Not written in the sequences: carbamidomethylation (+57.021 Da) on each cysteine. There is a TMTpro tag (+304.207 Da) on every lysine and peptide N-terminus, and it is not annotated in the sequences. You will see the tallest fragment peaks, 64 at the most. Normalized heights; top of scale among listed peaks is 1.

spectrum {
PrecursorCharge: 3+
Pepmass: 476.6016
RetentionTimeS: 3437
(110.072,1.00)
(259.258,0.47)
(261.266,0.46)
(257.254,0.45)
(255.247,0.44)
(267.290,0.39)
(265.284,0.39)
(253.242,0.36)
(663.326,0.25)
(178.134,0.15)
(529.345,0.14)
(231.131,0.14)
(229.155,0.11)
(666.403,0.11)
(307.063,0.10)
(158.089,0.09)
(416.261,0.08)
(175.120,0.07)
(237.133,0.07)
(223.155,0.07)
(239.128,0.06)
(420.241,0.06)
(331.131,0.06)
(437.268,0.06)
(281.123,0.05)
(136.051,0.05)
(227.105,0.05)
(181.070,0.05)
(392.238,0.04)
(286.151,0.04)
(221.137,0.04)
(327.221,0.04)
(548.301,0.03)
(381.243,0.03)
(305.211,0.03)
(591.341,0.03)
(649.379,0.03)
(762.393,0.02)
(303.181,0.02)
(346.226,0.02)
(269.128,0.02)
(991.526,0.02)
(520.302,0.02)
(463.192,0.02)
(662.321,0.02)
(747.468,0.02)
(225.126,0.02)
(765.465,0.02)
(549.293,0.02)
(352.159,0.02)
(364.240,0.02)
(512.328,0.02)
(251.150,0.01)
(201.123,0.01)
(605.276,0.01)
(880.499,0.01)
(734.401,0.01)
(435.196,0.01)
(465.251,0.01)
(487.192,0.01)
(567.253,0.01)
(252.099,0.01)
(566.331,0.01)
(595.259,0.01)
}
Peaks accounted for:
| m/z | ion |
|---|---|
| 175.120 | y_1 |
| 303.181 | y_2 |
| 416.261 | y_3 |
| 529.345 | y_4 |
| 666.403 | y_5 |
| 765.465 | y_6 |
| 880.499 | y_7 |
| 420.241 | b_1 |
| 548.301 | b_2 |
| 663.326 | b_3 |
| 762.393 | b_4 |
| 286.151 | y_2-NH3 |
| 649.379 | y_5-NH3 |
| 991.526 | y_8-NH3 |
| 520.302 | a_2 |
| 734.401 | a_4 |
| 352.159 | internal DVH |
| 110.072 | imm. H |
Hits:
1) DQDVHIIQR (prob. 99%)
Calculated mass: 1426.7853 Da
Precursor mass error: -1.6 ppm
Cleavages seen: 8 of 8
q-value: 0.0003
Observed mass: 1426.783 Da

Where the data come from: Sample origin: Cricetulus griseus. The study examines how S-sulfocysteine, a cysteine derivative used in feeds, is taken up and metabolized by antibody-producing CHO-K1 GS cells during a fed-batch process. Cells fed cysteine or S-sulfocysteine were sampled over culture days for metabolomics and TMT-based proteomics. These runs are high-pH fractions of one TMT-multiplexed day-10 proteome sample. Sample conditions: run type: fraction series; strain: CHO-K1 GS; material: cells; extract: tryptic peptides, high pH reversed-phase fraction; fraction: fraction 1. The proteins underwent trypsin digestion. MS/MS acquired on timsTOF Pro.